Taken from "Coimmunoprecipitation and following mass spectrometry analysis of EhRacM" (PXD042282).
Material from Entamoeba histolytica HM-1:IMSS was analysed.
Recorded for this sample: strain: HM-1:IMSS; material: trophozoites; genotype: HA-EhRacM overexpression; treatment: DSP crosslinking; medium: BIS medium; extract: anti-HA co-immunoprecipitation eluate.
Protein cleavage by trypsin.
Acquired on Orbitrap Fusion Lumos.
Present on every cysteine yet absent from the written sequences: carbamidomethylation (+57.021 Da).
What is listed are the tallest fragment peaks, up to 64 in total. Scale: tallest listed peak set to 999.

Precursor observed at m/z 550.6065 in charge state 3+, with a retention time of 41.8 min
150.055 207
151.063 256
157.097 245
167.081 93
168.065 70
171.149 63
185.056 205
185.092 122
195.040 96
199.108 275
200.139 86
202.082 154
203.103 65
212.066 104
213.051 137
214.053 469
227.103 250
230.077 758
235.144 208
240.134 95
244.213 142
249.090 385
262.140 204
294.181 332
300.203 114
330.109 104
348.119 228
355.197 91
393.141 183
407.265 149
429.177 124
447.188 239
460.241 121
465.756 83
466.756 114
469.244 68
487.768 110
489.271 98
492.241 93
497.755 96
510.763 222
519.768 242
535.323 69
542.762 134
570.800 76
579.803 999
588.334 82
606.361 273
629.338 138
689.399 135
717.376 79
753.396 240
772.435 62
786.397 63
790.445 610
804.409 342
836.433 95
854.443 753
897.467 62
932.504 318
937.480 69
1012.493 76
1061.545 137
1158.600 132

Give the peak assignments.
262.140 = y2, 489.271 = y4, 588.334 = y5, 717.376 = y6, 804.409 = y7, 932.504 = y8, 466.756 = y8²⁺, 1061.545 = y9, 1158.600 = y10, 579.803 = y10²⁺, 629.338 = y11²⁺, 230.077 = b2, 393.141 = b3, 786.397 = y7-H2O, 570.800 = y10-H2O²⁺, 212.066 = b2-H2O, 213.051 = b2-NH3, 202.082 = a2, 355.197 = int. PEK

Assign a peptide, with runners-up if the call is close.
DNYVPEKSEVNIDK
Est. probability: 99%

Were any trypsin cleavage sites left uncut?
Yes, 1; the enzyme did not cut after K7.